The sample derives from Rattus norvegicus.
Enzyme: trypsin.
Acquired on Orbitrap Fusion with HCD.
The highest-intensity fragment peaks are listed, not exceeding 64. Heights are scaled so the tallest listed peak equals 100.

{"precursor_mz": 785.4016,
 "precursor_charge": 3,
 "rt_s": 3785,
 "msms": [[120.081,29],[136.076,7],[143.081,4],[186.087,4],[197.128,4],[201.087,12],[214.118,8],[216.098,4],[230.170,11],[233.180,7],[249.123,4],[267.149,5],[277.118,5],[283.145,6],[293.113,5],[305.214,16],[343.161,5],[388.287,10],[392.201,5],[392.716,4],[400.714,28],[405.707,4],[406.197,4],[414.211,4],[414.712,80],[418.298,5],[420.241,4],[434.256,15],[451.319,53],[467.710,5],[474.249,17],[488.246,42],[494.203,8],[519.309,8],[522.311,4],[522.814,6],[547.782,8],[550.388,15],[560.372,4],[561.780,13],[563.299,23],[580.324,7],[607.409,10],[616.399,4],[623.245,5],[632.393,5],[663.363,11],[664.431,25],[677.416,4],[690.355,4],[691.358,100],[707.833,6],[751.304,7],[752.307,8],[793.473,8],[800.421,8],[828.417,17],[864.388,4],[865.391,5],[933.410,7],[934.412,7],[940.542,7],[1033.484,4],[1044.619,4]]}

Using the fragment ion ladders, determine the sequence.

Charge 3+ and m/z 785.4016 put the neutral mass of the precursor at 2353.183 Da.

From the C-terminus, the y series, with water plus one proton (19.018) as its origin:
y1 451.319: +432.301 = K(+304.21)
y2 550.388: +99.069 = V
y3 607.409: +57.021 = G
y4 664.431: +57.022 = G
y5 793.473: +129.042 = E
y6 940.542: +147.069 = F
Last y -> MH+ (whole peptide): 1413.65 = a gap, not read here

Series: b; read from: N-terminus; start: a proton (1.007):
b1 434.256: +433.249 = E with the terminal +304.21
b2 563.299: +129.043 = E
b3 691.358: +128.059 = Q
b4 828.417: +137.059 = H

The complement of y 940.542 lies 586.24 from b 828.417: a gap, not read here

Combined: (+304.21)-EEQH(586.24 Da)FEGGVK(+304.21). These steps give only the mass of each gap.

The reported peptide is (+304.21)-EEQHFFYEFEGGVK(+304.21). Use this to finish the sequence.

FFYE accounts for the 586.24 gap (calc. 586.243).
Whole peptide: calculated 2353.188 Da, measured 2353.183.

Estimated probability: 99%
Labelled peaks: {"b3": 691.358, "b4^2+": 414.712, "y1": 451.319, "b5^2+": 488.246, "immonium F": 120.081, "y4": 664.431, "b2": 563.299, "b4": 828.417, "whole tag": 305.214, "y2": 550.388, "b1": 434.256, "b6^2+": 561.780, "a3": 663.363, "y3": 607.409, "a4": 800.421, "internal-GGV": 214.118, "y5": 793.473, "immonium Y": 136.076, "y6": 940.542, "b8^2+": 707.833, "internal-YE": 293.113, "internal-EGGV": 343.161, "b11-H2O^2+": 865.391, "internal-EF": 277.118, "b4-H2O^2+": 405.707, "b4-NH3^2+": 406.197, "y9^2+": 690.355, "internal-EF-CO": 249.123}